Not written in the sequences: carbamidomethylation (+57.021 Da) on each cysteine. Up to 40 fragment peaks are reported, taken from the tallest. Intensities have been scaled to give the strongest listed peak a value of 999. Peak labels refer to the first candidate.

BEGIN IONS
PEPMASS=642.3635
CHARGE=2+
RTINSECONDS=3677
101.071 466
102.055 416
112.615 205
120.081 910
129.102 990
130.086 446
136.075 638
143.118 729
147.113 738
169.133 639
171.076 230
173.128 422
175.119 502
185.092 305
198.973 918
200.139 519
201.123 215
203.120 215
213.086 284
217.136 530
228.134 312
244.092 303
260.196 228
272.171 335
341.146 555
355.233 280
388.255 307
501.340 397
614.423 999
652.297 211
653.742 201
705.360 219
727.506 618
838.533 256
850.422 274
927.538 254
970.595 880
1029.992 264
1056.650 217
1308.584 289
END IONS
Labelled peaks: 147.11 = y(1), 260.20 = y(2), 388.26 = y(3), 501.34 = y(4), 614.42 = y(5), 727.51 = y(6), 970.60 = y(8), 129.10 = y(1)-H2O, 130.09 = y(1)-NH3, 838.53 = y(7)-NH3, 652.30 = b(6)-H2O, 102.06 = a(1), 341.15 = PDQ internal, 355.23 = QLL internal, 101.07 = imm. Q
Sequences that fit:
#1 ESPDQLLIQLK | 0.99
Chemical formula: C57H98N14O19
Matched intensity: 44%
Observed mass: 1282.712 Da
Order not fixed by the main ion series: E1-P3, D4-Q5

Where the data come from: The sample material stems from Schistosoma mansoni. Experimental condition: material: esophageal fragment of adult worm; time: adult, 45 days after mouse infection. Proteins were proteolysed with trypsin. The spectra were recorded on Q Exactive HF.